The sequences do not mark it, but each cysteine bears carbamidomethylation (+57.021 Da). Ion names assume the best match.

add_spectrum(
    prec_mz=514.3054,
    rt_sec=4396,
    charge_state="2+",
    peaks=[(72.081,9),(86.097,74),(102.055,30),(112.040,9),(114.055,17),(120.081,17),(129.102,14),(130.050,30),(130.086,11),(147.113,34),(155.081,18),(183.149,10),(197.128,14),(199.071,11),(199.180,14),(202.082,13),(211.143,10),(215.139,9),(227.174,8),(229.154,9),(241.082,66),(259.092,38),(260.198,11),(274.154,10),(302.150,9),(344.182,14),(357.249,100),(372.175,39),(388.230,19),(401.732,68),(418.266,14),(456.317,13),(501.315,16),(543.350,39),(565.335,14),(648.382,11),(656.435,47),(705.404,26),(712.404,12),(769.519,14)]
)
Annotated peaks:
215.139 y2
456.317 y4
543.350 y5
656.435 y6
769.519 y7
259.092 b2
372.175 b3
197.128 y2-H2O
241.082 b2-H2O
102.055 a1
344.182 a3
199.180 internal-LI-CO
227.174 internal-LI
72.081 imm(V)
86.097 imm(L/I)
First choice: EELISKLVP
Est. probability: 0.99
Competing matches: none in contention
Precursor error: +0.1 ppm
Intensity explained: 46%
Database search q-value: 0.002
Protein: La-related protein 1 (PSYICH_LOCUS4689, A0A9P0G896)
Protein positions: 537-545
Species: Psylliodes chrysocephalus
Specificity: one end was not made by the enzyme
Order not fixed by the main ion series: K6-L7, V8-P9

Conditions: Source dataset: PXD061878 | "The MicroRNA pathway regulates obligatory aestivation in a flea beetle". The specimen is from Psylliodes chrysocephalus. Sample details: material: whole body, adult females (pool of 4). Proteolytic enzyme: trypsin. Fragmentation by HCD; spectra measured on Q Exactive.